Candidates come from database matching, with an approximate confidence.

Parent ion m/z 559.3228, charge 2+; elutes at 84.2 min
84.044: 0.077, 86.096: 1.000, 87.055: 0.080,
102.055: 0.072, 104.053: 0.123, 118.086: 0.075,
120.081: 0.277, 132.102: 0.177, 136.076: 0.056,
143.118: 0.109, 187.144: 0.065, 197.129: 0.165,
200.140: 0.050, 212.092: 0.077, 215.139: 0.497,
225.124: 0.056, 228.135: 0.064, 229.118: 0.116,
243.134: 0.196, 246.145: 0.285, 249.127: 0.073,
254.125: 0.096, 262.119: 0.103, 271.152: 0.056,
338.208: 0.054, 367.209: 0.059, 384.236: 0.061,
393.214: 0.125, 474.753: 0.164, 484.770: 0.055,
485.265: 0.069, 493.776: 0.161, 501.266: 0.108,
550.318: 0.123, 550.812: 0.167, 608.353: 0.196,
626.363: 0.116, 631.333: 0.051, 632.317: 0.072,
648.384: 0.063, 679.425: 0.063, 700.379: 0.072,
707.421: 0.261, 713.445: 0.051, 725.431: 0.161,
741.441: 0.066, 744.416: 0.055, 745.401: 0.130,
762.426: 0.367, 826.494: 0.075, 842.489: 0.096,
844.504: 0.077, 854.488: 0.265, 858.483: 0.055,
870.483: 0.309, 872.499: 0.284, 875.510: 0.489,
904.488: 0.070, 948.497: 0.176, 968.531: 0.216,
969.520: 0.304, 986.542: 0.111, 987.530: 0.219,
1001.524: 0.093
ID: ELLNRVFNI
Match probability: 99%
Alternatives: none found
Chemical formula: C51H84N14O14
Monoisotopic mass: 1116.6291 Da
Backbone bonds with an ion: 7 of 8
Taxon: Homo sapiens
Neutral mass: 1116.631 Da
Residues the ladder does not order: E1-L2
Annotated peaks: y1 132.102; y2 246.145; y3 393.214; y5 648.384; y6 762.426; y7 875.510; b2 243.134; b5 626.363; b6 725.431; b7 872.499; b8 986.542; b8++ 493.776; y2-H2O 228.135; y2-NH3 229.118; y6-NH3 745.401; y7-NH3 858.483; b2-H2O 225.124; b3-H2O 338.208; b5-H2O 608.353; b6-H2O 707.421; b7-H2O 854.488; b8-H2O 968.531; b8-NH3 969.520; b8-H2O++ 484.770; b8-NH3++ 485.265; a1 102.055; a2 215.139; a7 844.504; precursor-H2O++ 550.318; precursor-NH3++ 550.812; int. FN 262.119; int. NR 271.152; int. LNR 384.236; imm E-H2O 84.044; imm L/I 86.096; imm N 87.055; imm F 120.081
Apparently also in the isolation window: GLPRFGIEMV, charge 2, m/z 559.81; its peaks: y1 118.086; y2 249.127; b7 741.441; b8 870.483; y8 948.497; b9 1001.524

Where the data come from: Origin (species): Homo sapiens. Sample conditions: run type: fraction series; strain: SK-N-MC expressing HLA-A*02:01; material: cells; health: Ewing sarcoma; treatment: interferon gamma; dose: 100 IU/mL; time: 24 h; extract: HLA class I peptides (bb7.2 immunoprecipitation); fraction: 2. Proteolytic digestion was not part of the sample preparation. Acquisition: HCD on Orbitrap Fusion.